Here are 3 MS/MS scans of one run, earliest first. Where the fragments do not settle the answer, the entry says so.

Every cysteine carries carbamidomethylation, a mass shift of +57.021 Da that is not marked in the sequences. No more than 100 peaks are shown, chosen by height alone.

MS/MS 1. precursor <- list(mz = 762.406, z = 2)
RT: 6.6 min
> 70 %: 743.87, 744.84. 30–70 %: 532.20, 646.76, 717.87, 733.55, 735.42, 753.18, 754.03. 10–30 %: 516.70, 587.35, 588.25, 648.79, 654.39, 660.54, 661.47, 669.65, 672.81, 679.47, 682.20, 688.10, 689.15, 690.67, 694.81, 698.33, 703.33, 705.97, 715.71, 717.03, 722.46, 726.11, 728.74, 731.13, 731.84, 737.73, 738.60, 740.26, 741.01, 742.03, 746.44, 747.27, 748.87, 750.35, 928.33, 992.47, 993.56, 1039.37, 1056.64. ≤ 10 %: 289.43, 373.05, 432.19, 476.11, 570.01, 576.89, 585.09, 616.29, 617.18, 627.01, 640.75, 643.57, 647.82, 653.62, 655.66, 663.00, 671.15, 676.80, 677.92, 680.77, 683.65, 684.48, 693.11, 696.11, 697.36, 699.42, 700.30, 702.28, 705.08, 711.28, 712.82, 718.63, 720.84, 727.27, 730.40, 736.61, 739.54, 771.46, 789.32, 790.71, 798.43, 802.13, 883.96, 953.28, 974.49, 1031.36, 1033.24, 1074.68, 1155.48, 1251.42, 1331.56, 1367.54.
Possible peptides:
#1 LTHVQRQEAAQSR: fairly confident
Modifications: none | Chemical formula: C62H106N24O21 | Bonds covered: 3 of 12 | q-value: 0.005
Fragment annotation: y5 532.20, y12++ 705.97, b6 735.42, b6 isotope 736.61, parent-H2O++ 753.18, y7-H2O 771.46, y7 789.32, b8-H2O 974.49, b8 992.47, b12-H2O 1331.56

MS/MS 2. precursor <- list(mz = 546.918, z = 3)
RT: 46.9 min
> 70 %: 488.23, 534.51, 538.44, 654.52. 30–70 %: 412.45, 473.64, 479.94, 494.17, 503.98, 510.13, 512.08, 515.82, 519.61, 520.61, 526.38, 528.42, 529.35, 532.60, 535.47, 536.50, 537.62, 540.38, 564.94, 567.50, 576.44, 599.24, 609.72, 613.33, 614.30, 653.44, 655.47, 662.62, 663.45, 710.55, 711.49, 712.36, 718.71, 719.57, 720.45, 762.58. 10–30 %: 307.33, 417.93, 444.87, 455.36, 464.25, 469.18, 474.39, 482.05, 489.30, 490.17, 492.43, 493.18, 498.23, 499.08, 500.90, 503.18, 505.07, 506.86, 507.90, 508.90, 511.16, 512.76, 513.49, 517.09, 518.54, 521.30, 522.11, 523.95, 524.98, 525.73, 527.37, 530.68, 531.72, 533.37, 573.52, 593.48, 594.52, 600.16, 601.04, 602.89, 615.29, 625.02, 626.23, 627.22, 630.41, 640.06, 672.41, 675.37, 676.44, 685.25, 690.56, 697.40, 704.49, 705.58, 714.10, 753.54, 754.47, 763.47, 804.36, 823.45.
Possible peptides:
#1 DDDFEFTGSHLTVR: tentative
Fragment annotation: y4 488.23, y4 isotope 489.30, b4 493.18, b10++ 576.44, y6 712.36, y13++ 762.58

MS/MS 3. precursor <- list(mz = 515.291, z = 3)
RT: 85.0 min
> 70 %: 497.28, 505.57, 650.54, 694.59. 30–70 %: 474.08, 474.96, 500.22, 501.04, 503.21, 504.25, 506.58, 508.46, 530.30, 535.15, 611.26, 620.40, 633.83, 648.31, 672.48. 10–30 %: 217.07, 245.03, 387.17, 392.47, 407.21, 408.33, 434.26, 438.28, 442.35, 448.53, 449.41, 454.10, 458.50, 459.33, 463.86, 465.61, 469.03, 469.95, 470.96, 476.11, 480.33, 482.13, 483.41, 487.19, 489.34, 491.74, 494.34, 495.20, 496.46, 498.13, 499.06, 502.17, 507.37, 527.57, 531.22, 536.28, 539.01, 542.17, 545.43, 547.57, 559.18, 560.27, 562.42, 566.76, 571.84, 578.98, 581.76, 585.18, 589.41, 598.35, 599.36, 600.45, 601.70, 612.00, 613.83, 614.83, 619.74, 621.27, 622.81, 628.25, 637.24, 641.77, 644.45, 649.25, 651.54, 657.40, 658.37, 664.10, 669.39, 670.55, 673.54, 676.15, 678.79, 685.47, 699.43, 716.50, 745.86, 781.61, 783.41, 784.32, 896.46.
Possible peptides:
#1 MLPLTLNLLQEMK: fairly confident
Modifications: none | Chemical formula: C69H122N16O19S2 | Bonds covered: 9 of 12 | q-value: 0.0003
Fragment annotation: b2 245.03, b7++ 392.47, y3 407.21, b9++ 505.57, y4 535.15, y4 isotope 536.28, y9++ 545.43, b11++ 633.83, y5 648.31, y11++ 650.54, b6 669.39, b12++ 699.43, b7 783.41, b8 896.46

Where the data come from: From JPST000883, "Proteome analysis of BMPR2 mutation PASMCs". Source species: Mus musculus. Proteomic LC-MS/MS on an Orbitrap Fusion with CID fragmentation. Recorded for this sample: material: pulmonary artery smooth muscle cells; genotype: BMPR2 mutant, PERK conditional knockout; treatment: hypoxia. Cleaved with trypsin. Instrument used: Orbitrap Fusion ETD. Fragments were measured at unit resolution, so match them within 0.5 m/z.